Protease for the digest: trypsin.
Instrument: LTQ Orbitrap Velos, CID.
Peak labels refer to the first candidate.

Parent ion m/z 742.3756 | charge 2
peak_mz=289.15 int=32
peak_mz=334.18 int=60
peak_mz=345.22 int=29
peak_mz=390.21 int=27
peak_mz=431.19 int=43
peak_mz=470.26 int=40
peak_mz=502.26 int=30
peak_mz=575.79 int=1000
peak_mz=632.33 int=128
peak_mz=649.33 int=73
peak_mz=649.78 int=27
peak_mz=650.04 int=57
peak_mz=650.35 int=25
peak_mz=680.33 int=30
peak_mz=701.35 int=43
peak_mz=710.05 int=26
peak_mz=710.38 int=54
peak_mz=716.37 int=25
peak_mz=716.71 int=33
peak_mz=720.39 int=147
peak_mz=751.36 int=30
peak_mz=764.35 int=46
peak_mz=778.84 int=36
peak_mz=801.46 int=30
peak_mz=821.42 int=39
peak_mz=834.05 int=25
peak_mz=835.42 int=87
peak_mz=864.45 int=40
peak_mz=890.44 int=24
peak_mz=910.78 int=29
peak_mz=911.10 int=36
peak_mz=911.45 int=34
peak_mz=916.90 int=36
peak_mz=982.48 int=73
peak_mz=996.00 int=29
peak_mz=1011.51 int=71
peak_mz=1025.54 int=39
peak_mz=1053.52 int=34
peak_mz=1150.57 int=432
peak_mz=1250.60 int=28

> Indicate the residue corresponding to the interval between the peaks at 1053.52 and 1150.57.
The match is proline (P): gap 97.05, residue mass 97.05.

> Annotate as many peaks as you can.
m/z 334.18: b3
m/z 431.19: PAFD internal
m/z 502.26: b5
m/z 575.79: y10(2+)
m/z 632.33: y11(2+)
m/z 649.33: b6
m/z 720.39: y6
m/z 764.35: b7
m/z 835.42: y7
m/z 982.48: y8
m/z 1053.52: y9
m/z 1150.57: y10
m/z 1250.60: b11

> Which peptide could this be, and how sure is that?
1) YGLPAFDPLFESK, 99%

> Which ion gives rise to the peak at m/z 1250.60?
The peak at m/z 1250.60 comes from b11, that is, the first 11 residues (YGLPAFDPLFE), charge 1+.

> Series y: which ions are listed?
y6, y7, y8, y9, y10 and y11.

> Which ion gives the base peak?
mz=575.79; ion=y10(2+); description=the last 10 residues (PAFDPLFESK), charge 2+